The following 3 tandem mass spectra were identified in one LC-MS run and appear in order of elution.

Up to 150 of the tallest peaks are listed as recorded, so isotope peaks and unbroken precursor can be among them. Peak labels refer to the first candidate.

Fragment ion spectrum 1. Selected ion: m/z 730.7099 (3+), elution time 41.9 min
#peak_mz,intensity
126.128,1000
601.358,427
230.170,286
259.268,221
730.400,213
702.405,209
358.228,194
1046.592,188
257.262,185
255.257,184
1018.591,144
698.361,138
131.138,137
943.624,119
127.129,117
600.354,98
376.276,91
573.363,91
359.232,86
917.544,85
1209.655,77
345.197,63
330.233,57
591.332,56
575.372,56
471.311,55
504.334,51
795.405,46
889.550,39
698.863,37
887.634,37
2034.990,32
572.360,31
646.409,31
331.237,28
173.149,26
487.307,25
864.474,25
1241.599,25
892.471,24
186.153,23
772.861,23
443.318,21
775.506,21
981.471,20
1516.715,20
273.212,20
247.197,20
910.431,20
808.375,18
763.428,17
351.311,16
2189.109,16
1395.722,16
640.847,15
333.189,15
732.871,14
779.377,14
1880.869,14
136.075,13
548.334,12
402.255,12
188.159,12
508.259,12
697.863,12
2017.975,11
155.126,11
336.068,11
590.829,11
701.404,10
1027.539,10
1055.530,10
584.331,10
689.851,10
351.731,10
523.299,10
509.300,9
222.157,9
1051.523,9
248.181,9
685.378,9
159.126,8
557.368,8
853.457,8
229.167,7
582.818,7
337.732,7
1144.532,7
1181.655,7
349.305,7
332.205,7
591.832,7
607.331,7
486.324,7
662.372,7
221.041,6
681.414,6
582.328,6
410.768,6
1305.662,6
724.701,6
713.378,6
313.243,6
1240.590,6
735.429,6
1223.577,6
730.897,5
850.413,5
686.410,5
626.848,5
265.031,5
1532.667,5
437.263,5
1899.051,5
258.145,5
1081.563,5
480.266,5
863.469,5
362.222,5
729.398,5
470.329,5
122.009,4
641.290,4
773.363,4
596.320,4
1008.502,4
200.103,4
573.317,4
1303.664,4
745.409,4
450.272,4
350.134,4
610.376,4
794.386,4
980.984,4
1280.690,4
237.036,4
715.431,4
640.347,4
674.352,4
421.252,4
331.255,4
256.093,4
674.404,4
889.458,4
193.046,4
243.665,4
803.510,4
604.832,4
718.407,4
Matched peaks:
- y1 +K[+229.1629], 376.276
- y2 +Q, 504.334
- y3 +A, 575.372
- y4 +A, 646.409
- y5 +C[+45.9877], 795.405
- y6 +D, 910.431
- y7 +A, 981.471
- y8 +Y, 1144.532
- b1 +[+229.1629]-D, 345.197
- b2 2+ +K[+229.1629], 351.731
- b3 +T, 803.510
- b3 2+, 402.255
- b4 +N, 917.544
- b5 +E, 1046.592
- b6 +Y, 1209.655
- b7 +A, 1280.690
- b7 2+, 640.847
- b8 +D, 1395.722
- b8 2+, 698.361
- b9 2+ +C[+45.9877], 772.861
- b10 2+ +A, 808.375
- y2-H2O, 486.324
- y2-NH3, 487.307
- b4-H2O 2+, 450.272
- b6-H2O 2+, 596.320
- b8-NH3 2+, 689.851
- a3, 775.506
- a4, 889.550
- a5, 1018.591
- a6, 1181.655
- precursor-H2O 3+, 724.701
- int. ADC[+45.9877], 336.068
- int. YAD, 350.134
- imm. Y, 136.075
- tag ion, 230.170
- tag reporter, 126.128
- tag reporter, 127.129
- tag reporter, 131.138
- b8 2+ isotope, 698.863
- b9 2+ isotope, 773.363
Candidate peptides: {"[+229.1629]-DK[+229.1629]TNEYADC[+45.9877]AAQK[+229.1629]": "90%"}
Source protein: Late embryogenesis abundant protein ECP63-like domain-containing protein (KIW84_062107, A0A9D5A5D8)
Measured neutral mass: 2189.108 Da

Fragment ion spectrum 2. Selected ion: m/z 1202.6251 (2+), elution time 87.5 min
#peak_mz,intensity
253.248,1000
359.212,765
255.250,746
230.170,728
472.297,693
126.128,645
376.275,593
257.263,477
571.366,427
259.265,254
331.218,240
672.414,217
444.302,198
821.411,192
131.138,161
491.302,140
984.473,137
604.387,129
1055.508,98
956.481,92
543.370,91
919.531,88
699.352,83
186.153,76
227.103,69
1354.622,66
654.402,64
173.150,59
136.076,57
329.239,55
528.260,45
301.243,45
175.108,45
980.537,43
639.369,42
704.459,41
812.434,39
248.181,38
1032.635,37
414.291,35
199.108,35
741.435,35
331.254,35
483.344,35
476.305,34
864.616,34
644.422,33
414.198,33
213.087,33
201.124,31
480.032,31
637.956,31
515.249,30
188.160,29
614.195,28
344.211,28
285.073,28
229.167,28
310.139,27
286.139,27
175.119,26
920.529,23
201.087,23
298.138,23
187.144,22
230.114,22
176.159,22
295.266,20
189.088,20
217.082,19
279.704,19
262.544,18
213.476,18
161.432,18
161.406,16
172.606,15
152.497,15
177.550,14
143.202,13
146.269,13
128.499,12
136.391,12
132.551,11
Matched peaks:
- y1 +K[+229.1629], 376.275
- y2 +D, 491.302
- y3 +I, 604.387
- y6 +SEV, 919.531
- b1 +[+229.1629]-E, 359.212
- b2 +L, 472.297
- b3 +V, 571.366
- b4 +T, 672.414
- b5 +C[+45.9877], 821.411
- b6 +Y, 984.473
- b7 +A, 1055.508
- b4-H2O, 654.402
- b10-H2O, 1354.622
- a1, 331.218
- a2, 444.302
- a3, 543.370
- a4, 644.422
- a6, 956.481
- int. ST, 189.088
- int. AE, 201.087
- int. VT, 201.124
- int. ES, 217.082
- imm. Y, 136.076
- tag ion, 230.170
- tag reporter, 126.128
- tag reporter, 131.138
- y6 isotope, 920.529
Candidate peptides: {"[+229.1629]-ELVTC[+45.9877]YAESTLSEVIDK[+229.1629]": "90%"}
Source protein: CBS domain-containing protein (KIW84_058323, A0A9D4X4N2)
Measured neutral mass: 2403.236 Da

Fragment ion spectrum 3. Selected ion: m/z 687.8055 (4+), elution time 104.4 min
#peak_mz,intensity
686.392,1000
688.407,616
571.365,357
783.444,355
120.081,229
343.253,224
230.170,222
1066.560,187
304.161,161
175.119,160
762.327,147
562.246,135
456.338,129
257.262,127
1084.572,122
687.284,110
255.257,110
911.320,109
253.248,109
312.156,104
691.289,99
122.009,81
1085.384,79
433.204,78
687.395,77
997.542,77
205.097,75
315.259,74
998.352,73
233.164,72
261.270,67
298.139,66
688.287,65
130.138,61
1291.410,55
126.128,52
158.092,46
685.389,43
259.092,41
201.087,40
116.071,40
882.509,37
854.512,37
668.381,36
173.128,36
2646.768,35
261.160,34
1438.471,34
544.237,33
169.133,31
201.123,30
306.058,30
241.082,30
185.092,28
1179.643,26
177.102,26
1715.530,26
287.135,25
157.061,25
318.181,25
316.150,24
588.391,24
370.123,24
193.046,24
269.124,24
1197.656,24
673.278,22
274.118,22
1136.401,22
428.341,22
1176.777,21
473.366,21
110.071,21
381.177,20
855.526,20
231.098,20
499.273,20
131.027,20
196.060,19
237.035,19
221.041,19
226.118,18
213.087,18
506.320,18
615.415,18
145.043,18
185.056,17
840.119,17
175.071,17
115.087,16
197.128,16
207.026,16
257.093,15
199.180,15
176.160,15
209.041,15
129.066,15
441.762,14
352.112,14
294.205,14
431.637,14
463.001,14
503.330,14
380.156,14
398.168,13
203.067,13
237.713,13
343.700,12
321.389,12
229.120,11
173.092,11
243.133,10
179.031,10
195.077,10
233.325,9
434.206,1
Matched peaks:
- y1 +R, 175.119
- y2 +E, 304.161
- y3 +E, 433.204
- y4 +E, 562.246
- y5 +E, 691.289
- y6 +A, 762.327
- y7 +C[+45.9877], 911.320
- y8 +S, 998.352
- y9 +S, 1085.384
- y11 +GC[+45.9877], 1291.410
- y12 +F, 1438.471
- b1 +[+229.1629]-L, 343.253
- b2 +L, 456.338
- b3 +D, 571.365
- b5 +DP, 783.444
- b6 +V, 882.509
- b7 +D, 997.542
- b8 +S, 1084.572
- b9 +I, 1197.656
- y1-NH3, 158.092
- y2-NH3, 287.135
- y4-H2O, 544.237
- y5-H2O, 673.278
- b4-H2O, 668.381
- b8-H2O, 1066.560
- b9-H2O, 1179.643
- a1, 315.259
- a2, 428.341
- int. SS-H2O, 157.061
- int. PV-CO, 169.133
- int. AE-CO, 173.092
- int. SI-CO, 173.128
- int. SS, 175.071
- int. FG-CO, 177.102
- int. GC[+45.9877]-CO, 179.031
- int. DS-H2O, 185.056
- int. DP-CO, 185.092
- int. C[+45.9877]A-CO, 193.046
- int. PV, 197.128
- int. AE, 201.087
- int. SI, 201.123
- int. DS, 203.067
- int. FG, 205.097
- int. GC[+45.9877], 207.026
- int. C[+45.9877]S-CO, 209.041
- int. DP, 213.087
- int. C[+45.9877]A, 221.041
- int. LD, 229.120
- int. EE-CO, 231.098
- int. IF-CO, 233.164
- int. C[+45.9877]S, 237.035
- int. EE-H2O, 241.082
- int. EE, 259.092
- int. IF, 261.160
- int. DSI-H2O, 298.139
- int. DPV, 312.156
- int. DSI, 316.150
- int. IFG, 318.181
- imm. F, 120.081
- tag ion, 230.170
- tag reporter, 126.128
- tag reporter, 130.138
- y3 isotope, 434.206
Candidate peptides: {"[+229.1629]-LLDDPVDSIIFGC[+45.9877]SSC[+45.9877]AEEEER": "90%"}
Source protein: Cupin type-1 domain-containing protein (KIW84_024656, A0A9D5BCZ9)
Measured neutral mass: 2747.193 Da

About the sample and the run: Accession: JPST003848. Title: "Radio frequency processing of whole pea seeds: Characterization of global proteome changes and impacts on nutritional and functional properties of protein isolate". The sample comes from Lathyrus oleraceus subsp. oleraceus. Sample details: material: seed protein isolate. Proteolysis: trypsin. Instrument = Q Exactive.